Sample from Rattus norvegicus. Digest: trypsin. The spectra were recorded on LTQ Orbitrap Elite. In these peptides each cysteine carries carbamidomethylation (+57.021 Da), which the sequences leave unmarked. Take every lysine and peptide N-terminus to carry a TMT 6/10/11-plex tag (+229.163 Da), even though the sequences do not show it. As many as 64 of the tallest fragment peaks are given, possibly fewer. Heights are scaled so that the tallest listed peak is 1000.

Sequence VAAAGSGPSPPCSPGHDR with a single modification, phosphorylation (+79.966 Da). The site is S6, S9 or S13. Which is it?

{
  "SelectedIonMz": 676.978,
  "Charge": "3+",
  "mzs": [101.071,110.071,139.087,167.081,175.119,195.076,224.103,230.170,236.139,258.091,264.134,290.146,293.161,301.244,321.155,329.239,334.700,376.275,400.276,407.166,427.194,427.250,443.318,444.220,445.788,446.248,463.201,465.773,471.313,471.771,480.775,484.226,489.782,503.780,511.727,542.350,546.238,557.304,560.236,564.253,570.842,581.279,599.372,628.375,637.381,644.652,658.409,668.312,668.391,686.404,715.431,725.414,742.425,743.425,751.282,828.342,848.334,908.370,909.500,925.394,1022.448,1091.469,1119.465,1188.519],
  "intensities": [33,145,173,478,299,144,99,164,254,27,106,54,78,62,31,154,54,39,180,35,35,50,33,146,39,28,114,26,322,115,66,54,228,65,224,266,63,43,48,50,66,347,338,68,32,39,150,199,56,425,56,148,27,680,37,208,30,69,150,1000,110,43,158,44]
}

VAAAGSGPS[+79.9663]PPCSPGHDR, with S9 as the site. Putting the modification on S9 matches b6 at 686.404 and b7 at 743.425; putting it on S6 does not. With the modification on S9 there is a fit to y9(2+) at 511.727, y7 at 828.342 and y8 at 925.394; with it on S13 there is not.

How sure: 99%
Interpreted peaks: 925.394 [y8], 743.425 [b7], 686.404 [b6], 581.279 [y5], 599.372 [b5], 471.313 [b3], 175.119 [y1], 542.350 [b4], 511.727 [y9(2+)], 828.342 [y7], 668.312 [y6], 400.276 [b2], 230.170 [intact tag], 329.239 [b1], 658.409 [a6], 909.500 [b9-H3PO4], 725.414 [b7-H2O], 110.071 [Imm-H], 463.201 [y8(2+)], 1022.448 [y9], 908.370 [y8-NH3], 546.238 [y10-H3PO4(2+)], 301.244 [a1], 715.431 [a7], 668.391 [b6-H2O], 290.146 [y2], 484.226 [y4], 564.253 [y5-NH3], 1188.519 [y11-H3PO4], 1091.469 [y10-H3PO4], 407.166 [int. PGHD], 443.318 [a3], 258.091 [int. PC]